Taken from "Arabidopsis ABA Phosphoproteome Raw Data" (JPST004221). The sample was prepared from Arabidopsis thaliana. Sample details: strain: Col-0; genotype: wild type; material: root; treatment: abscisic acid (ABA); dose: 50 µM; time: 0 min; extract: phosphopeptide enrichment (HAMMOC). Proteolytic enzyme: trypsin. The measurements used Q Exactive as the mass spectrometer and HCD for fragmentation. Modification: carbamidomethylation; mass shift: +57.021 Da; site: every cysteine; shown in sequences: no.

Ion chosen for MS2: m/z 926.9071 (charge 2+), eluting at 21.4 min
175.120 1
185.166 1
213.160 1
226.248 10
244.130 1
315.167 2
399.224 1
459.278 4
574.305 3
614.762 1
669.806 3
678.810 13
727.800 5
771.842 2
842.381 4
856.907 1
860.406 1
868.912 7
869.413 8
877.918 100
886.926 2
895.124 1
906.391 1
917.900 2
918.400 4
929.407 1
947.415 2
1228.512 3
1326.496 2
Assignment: VIADKPS[Phospho]DEEDDRQR (confidence 0.99)
Modified residues: phosphorylation on S7
Molecular formula: C71H118N23O33P
Monoisotopic mass: 1851.8000 Da
Precursor mass error: -0.2 ppm
Intensity explained: 80%
Bond coverage: 7 of 14
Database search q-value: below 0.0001
Observed mass: 1851.800 Da
Residues whose order the peaks leave open: V1-I2, A3-D4, P6-D8, E9-D11, R13-Q14
Matched peaks: 175.120 (y1); 185.166 (a2); 213.160 (b2); 244.130 (DK internal); 315.167 (ADK internal); 399.224 (b4); 459.278 (y3); 574.305 (y4); 614.762 (y10-H3PO4^2+); 678.810 (y11-H3PO4^2+); 727.800 (y11^2+); 771.842 (y13-H3PO4^2+); 877.918 (precursor-H3PO4^2+); 906.391 (b8); 917.900 (precursor-H2O^2+); 918.400 (precursor-NH3^2+); 929.407 (y7-H2O); 947.415 (y7); 1228.512 (y10-H3PO4); 1326.496 (y10)